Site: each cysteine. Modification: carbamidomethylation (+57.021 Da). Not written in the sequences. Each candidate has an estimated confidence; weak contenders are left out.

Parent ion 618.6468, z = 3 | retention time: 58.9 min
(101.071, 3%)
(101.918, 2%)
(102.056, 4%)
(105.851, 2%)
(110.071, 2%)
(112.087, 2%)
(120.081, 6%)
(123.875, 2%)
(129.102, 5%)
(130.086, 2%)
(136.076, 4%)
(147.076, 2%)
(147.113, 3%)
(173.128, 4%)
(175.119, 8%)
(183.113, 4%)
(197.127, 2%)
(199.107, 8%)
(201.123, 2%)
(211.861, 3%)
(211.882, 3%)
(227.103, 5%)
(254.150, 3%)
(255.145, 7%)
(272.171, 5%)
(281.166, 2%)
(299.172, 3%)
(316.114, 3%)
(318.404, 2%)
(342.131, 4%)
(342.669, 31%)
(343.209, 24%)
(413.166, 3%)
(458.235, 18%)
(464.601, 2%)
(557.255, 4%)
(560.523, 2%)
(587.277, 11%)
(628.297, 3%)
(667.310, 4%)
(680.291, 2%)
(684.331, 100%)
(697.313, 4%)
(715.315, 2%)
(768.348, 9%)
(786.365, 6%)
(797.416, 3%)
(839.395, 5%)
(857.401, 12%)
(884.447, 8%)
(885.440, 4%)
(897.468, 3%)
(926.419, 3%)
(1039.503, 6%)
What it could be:
1) AGLGEEASAALSIPEDAPR (very high)
Calculated monoisotopic mass: 1852.9167 Da | Error: +1.0 ppm | Bonds covered: 13 of 18 | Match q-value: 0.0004 | Precursor neutral mass: 1852.919 Da | Residues whose order the peaks leave open: A1-G4, S8-A9
Labelled peaks: y6 at 684.331, y6^2 at 342.669, y3 at 343.209, y4 at 458.235, b10 at 857.401, y5 at 587.277, b9-18 at 768.348, y8 at 884.447, internal PE-28 at 199.107, y1 at 175.119, y2-17 at 255.145, b9 at 786.365, b12-18 at 1039.503, y2 at 272.171, internal PE at 227.103, b10-18 at 839.395, internal LS-18 at 183.113, b8-18 at 697.313, internal LS-28 at 173.128, internal PED at 342.131, immonium E at 102.056, b6 at 557.255, y6-17 at 667.310, internal PEDA at 413.166, internal GEE at 316.114, b4 at 299.172, y7 at 797.416, b7 at 628.297, a2 at 101.071, internal LS at 201.123, immonium R-17 at 112.087

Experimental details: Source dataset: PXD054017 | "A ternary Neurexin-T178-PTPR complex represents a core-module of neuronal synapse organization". Organisms in this study: Mus musculus and Rattus norvegicus. The peptides result from digestion with trypsin.